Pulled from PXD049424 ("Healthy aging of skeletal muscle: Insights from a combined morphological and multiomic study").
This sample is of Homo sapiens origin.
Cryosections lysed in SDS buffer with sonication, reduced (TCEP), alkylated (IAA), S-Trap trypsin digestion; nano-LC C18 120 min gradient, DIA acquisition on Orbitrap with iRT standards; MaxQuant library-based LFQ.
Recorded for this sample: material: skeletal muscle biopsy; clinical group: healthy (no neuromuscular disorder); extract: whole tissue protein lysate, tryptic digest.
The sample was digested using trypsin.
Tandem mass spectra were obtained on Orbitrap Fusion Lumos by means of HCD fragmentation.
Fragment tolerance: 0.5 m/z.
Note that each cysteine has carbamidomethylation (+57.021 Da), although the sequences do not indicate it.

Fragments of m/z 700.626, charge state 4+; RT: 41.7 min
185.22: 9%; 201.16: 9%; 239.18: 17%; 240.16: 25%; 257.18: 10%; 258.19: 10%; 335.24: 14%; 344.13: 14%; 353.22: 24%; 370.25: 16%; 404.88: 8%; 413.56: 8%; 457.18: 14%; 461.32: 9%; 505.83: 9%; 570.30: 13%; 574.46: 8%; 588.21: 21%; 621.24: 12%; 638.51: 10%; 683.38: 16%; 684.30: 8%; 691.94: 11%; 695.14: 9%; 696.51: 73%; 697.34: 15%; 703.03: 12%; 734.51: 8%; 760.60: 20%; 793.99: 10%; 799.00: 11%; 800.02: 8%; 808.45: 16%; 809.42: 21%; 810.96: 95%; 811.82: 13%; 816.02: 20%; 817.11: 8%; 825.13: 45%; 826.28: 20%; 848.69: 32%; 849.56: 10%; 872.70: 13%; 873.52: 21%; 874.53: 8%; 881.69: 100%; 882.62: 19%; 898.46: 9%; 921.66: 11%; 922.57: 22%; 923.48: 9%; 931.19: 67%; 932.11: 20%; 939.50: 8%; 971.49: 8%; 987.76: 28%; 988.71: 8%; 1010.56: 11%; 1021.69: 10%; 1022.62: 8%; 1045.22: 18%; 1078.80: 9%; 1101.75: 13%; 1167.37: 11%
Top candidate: QKLPMDLLVLEDEKHHGAQSAALQK (secure)
Mods: none; Chemical formula: C122H203N35O38S; Monoisotopic mass: 2798.4749 Da; Matched intensity: 56%; Cleavages seen: 14 of 24; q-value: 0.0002; Source protein: Ankyrin repeat domain-containing protein 2 (ANKRD2, Q9GZV1); Position in protein: 64-88; Taxon: Homo sapiens
Marked peaks: 881.69 y16++, 810.96 y22+++, 931.19 y17++, 825.13 y15++, 848.69 y23+++, 987.76 y18++, 240.16 b2-NH3, 353.22 b3-NH3, 588.21 y16+++, 873.52 y9, 809.42 b7-NH3, 760.60 y14++, 239.18 b2-H2O, 370.25 b3, 808.45 b7-H2O, 1101.75 y20++, 621.24 y17+++, 703.03 y13++, 1167.37 y21++, 1010.56 y10, 638.51 y12++, 257.18 b2 or y2-H2O, 505.83 y10++, 574.46 y11++, 874.53 y9 isotope, 939.50 b8